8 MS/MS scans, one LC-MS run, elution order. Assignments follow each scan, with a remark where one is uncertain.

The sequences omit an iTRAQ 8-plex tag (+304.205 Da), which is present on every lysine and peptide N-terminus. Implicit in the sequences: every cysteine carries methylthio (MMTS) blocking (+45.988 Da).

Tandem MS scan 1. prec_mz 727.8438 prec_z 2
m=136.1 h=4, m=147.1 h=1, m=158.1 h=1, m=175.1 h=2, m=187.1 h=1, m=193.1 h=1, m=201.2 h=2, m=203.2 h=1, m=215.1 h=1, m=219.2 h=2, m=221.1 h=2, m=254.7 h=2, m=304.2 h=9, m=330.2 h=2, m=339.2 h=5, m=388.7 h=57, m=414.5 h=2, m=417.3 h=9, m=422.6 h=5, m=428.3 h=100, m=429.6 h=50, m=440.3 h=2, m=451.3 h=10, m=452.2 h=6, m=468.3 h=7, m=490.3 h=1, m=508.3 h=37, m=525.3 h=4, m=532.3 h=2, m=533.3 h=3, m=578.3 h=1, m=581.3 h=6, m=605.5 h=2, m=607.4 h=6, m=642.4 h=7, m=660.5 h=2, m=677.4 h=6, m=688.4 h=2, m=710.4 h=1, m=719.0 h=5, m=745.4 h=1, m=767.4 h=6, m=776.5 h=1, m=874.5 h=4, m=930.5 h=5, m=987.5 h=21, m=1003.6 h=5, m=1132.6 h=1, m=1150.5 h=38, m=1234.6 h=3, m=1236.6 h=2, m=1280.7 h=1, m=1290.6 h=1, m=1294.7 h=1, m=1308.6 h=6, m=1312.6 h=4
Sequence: YGYGEEGYGR, 90%
Mods: only the fixed ones; Elemental formula: C58[13C]7H91N16[15N]O21; Backbone bonds with an ion: 7 of 9; Order taken from the database: G7-G9
Peak annotations: 175.1 y1, 452.2 y4, 581.3 y5, 767.4 y7, 930.5 y8, 987.5 y9, 468.3 b1, 525.3 b2, 688.4 b3, 745.4 b4, 874.5 b5, 1003.6 b6, 440.3 a1, 719.0 prec-H2O^2+, 136.1 Y immonium

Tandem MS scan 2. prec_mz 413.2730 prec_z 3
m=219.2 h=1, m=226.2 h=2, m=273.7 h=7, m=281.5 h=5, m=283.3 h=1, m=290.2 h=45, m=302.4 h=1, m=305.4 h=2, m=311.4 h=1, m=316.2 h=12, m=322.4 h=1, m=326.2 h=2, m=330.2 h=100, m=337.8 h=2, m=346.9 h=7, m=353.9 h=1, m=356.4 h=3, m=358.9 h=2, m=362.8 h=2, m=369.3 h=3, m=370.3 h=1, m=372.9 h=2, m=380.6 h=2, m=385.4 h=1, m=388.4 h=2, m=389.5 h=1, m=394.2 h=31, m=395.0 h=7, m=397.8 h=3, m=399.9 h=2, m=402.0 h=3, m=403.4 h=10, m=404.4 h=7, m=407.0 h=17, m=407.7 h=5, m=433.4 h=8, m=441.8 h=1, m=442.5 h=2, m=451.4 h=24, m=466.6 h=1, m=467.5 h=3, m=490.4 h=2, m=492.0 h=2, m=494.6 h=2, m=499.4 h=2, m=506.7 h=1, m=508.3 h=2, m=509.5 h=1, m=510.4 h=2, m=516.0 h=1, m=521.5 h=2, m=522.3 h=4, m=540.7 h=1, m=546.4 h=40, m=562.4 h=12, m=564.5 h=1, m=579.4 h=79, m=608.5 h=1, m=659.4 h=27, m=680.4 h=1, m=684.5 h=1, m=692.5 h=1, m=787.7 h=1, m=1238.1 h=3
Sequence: AGLLGAK, 85%
Mods: only the fixed ones; Elemental formula: C42[13C]14H100N14[15N]2O14; Backbone bonds with an ion: 5 of 6; Order taken from the database: A1-G2
Peak annotations: 451.4 y1, 522.3 y2, 579.4 y3, 290.2 y3^2+, 692.5 y4, 346.9 y4^2+, 403.4 y5^2+, 433.4 b2, 546.4 b3, 273.7 b3^2+, 659.4 b4, 330.2 b4^2+, 394.2 b6^2+, 562.4 y3-NH3, 337.8 y4-H2O^2+

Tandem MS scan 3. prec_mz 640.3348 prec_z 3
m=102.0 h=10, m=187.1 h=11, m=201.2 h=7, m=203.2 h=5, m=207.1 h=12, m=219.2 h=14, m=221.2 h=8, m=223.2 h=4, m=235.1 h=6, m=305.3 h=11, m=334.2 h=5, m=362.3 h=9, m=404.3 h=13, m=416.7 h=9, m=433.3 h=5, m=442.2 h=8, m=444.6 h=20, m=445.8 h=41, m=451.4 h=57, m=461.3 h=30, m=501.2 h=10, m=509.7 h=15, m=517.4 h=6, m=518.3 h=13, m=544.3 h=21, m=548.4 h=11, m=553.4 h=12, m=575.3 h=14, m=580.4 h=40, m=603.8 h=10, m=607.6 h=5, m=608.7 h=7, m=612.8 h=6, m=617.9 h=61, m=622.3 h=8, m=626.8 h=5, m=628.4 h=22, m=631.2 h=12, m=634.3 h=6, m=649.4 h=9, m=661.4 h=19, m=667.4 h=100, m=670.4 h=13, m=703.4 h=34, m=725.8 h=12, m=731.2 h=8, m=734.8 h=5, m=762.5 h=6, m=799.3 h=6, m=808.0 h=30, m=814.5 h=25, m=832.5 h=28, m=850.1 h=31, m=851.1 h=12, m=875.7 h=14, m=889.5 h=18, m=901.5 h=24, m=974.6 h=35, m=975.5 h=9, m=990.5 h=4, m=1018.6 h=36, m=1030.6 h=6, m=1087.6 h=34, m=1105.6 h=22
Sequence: GVGGQEGESFSEK, 99%
Mods: only the fixed ones; Elemental formula: C68[13C]14H131N21[15N]2O29; Backbone bonds with an ion: 12 of 12; Order taken from the database: none
Peak annotations: 451.4 y1, 580.4 y2, 667.4 y3, 814.5 y4, 901.5 y5, 1030.6 y6, 1087.6 y7, 608.7 y8^2+, 362.3 b1, 461.3 b2, 518.3 b3, 575.3 b4, 703.4 b5, 832.5 b6, 416.7 b6^2+, 889.5 b7, 1018.6 b8, 509.7 b8^2+, 1105.6 b9, 553.4 b9^2+, 626.8 b10^2+, 670.4 b11^2+, 734.8 b12^2+, 649.4 y3-H2O, 617.9 b10-H2O^2+, 661.4 b11-H2O^2+, 725.8 b12-H2O^2+, 544.3 y7^2+ or b9-H2O^2+

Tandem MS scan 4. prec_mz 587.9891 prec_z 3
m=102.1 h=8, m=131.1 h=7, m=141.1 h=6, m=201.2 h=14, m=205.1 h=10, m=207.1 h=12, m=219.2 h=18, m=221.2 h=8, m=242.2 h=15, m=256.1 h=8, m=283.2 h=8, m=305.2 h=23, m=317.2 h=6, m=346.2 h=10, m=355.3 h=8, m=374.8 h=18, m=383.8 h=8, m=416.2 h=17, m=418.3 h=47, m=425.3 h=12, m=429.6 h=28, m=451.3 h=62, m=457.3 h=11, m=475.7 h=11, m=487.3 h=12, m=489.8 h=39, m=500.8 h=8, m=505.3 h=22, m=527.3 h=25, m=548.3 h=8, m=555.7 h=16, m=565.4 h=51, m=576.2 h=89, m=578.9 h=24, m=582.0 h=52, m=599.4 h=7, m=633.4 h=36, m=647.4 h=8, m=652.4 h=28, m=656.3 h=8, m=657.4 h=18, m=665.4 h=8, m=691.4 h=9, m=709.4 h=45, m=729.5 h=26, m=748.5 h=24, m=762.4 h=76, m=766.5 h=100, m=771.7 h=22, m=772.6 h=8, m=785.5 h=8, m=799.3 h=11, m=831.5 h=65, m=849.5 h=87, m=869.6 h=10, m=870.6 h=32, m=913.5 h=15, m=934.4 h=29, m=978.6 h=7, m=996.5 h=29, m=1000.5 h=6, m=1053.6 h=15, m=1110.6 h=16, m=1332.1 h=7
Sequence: LSAGESFGGSNK, 99%
Mods: only the fixed ones; Elemental formula: C62[13C]14H124N20[15N]2O25; Backbone bonds with an ion: 11 of 11; Order taken from the database: none
Peak annotations: 451.3 y1, 565.4 y2, 283.2 y2^2+, 652.4 y3, 709.4 y4, 355.3 y4^2+, 766.5 y5, 383.8 y5^2+, 913.5 y6, 457.3 y6^2+, 1000.5 y7, 500.8 y7^2+, 418.3 b1, 505.3 b2, 576.2 b3, 633.4 b4, 317.2 b4^2+, 762.4 b5, 849.5 b6, 425.3 b6^2+, 996.5 b7, 1053.6 b8, 527.3 b8^2+, 1110.6 b9, 555.7 b9^2+, 599.4 b10^2+, 656.3 b11^2+, 691.4 y4-H2O, 748.5 y5-H2O, 487.3 b2-H2O, 831.5 b6-H2O, 416.2 b6-H2O^2+, 978.6 b7-H2O, 489.8 b7-H2O^2+, 647.4 b11-H2O^2+, 582.0 prec-H2O^3+

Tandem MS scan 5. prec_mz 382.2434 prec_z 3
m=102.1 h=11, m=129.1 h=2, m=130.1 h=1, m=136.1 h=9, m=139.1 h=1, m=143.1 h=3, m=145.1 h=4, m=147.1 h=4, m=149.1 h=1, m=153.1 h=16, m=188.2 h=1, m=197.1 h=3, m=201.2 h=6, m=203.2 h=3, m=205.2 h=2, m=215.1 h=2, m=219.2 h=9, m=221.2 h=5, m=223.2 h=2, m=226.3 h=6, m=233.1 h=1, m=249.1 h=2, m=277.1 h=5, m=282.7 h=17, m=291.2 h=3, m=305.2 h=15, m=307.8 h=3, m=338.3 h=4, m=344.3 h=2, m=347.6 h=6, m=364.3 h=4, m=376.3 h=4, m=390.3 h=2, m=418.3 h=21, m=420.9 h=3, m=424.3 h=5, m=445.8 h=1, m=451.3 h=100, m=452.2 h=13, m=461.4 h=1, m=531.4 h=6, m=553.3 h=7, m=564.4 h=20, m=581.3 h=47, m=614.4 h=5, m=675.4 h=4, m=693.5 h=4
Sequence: no peptide assigned

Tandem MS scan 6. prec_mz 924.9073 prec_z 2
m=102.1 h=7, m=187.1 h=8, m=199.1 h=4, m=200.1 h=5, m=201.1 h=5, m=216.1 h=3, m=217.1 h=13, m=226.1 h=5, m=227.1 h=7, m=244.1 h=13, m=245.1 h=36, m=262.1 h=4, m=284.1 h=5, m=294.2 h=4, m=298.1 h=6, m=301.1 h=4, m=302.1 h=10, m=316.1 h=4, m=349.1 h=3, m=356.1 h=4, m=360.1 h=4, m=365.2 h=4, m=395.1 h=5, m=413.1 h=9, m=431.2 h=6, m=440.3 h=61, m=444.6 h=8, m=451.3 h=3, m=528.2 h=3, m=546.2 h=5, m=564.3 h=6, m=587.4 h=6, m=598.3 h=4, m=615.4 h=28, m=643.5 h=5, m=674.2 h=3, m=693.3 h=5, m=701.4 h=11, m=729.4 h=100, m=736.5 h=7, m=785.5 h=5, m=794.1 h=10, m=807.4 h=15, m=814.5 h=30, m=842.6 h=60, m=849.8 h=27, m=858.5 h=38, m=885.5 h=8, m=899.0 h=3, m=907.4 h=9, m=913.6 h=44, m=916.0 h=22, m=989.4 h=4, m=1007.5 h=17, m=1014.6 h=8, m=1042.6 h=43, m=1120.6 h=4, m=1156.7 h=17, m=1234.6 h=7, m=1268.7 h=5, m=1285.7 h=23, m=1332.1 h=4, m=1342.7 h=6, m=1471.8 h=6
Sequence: YFNIAENEGEDED, 98%
Mods: only the fixed ones; Elemental formula: C72[13C]7H113N18[15N]O32; Backbone bonds with an ion: 9 of 12; Order taken from the database: Y1-F2, D11-D13
Peak annotations: 564.3 y5, 693.3 y6, 807.4 y7, 1007.5 y9, 1120.6 y10, 1234.6 y11, 615.4 b2, 729.4 b3, 842.6 b4, 913.6 b5, 1042.6 b6, 1156.7 b7, 1285.7 b8, 1342.7 b9, 1471.8 b10, 360.1 y3-H2O, 546.2 y5-H2O, 989.4 y9-H2O, 598.3 b2-NH3, 1268.7 b8-NH3, 440.3 a1, 587.4 a2, 701.4 a3, 814.5 a4, 885.5 a5, 1014.6 a6, 916.0 prec-H2O^2+

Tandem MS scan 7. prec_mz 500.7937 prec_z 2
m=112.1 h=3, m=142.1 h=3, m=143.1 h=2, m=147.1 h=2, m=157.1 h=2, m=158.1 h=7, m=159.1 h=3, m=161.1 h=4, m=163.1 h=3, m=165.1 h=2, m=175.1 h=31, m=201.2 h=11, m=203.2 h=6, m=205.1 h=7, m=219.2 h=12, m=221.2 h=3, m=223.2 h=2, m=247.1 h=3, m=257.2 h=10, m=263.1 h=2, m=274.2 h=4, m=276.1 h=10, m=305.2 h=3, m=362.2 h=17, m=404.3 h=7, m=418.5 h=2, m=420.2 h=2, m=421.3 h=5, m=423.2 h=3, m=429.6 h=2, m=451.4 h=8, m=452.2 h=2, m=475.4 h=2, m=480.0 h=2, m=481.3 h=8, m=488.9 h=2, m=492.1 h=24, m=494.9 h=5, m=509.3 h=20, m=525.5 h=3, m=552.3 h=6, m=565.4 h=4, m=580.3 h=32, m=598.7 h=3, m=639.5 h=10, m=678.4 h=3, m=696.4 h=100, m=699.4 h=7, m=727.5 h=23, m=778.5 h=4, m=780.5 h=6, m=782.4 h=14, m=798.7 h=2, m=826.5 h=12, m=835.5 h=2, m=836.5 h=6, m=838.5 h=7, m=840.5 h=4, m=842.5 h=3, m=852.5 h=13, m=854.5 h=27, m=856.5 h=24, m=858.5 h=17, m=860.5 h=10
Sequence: unidentified

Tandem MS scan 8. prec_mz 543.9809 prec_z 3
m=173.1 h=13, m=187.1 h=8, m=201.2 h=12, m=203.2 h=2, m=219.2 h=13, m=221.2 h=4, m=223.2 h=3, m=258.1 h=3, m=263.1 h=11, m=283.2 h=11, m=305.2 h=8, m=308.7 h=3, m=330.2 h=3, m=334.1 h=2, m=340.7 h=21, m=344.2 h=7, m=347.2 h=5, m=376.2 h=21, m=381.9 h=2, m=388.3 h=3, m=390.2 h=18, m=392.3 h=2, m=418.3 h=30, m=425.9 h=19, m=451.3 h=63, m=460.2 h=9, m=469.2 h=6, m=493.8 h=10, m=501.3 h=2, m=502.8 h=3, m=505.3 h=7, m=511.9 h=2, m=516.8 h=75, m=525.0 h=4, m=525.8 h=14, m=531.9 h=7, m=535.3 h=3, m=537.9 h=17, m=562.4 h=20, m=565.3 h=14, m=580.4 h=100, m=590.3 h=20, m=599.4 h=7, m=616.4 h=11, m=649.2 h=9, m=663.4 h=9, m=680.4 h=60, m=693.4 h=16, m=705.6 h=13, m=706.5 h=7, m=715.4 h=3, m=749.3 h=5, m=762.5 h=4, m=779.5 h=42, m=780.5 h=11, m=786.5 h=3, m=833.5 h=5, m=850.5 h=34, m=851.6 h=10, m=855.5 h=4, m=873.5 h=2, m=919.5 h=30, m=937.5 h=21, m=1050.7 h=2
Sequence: IM[Oxidation]DVASLEK, 99%
Mods: oxidation on M2; Elemental formula: C57[13C]14H124N16[15N]2O22S; Backbone bonds with an ion: 8 of 8; Order taken from the database: none
Peak annotations: 451.3 y1, 580.4 y2, 693.4 y3, 347.2 y3^2+, 418.3 b1, 565.3 b2, 283.2 b2^2+, 680.4 b3, 340.7 b3^2+, 779.5 b4, 390.2 b4^2+, 850.5 b5, 425.9 b5^2+, 937.5 b6, 469.2 b6^2+, 1050.7 b7, 525.8 b7^2+, 590.3 b8^2+, 562.4 y2-H2O, 762.5 y4-H2O, 833.5 y5-H2O, 919.5 b6-H2O, 460.2 b6-H2O^2+, 516.8 b7-H2O^2+

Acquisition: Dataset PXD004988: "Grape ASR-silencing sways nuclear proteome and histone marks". The sample originates from Vitis vinifera. Nuclei isolated; sequential NaCl, H2SO4 and SDS nuclear protein extraction; trypsin digestion; iTRAQ 8-plex labelling; SCX fractionation into 8 master fractions; nano-LC C18 on LTQ-Orbitrap Velos with CID and HCD data-dependent acquisition. Experimental condition: strain: 41B embryogenic cell line; material: nuclei of embryogenic suspension cells; medium: half-strength MS medium with glycerol, maltose and naphthoxyacetic acid; extract: NaCl fraction (nucleosolic proteins); itraq mix: wild type (4 channels) and VvMSA-RNAi (4 channels). Proteolysis: trypsin. Measured on LTQ Orbitrap Velos. Low-resolution MS/MS; allow 0.5 m/z on fragment masses.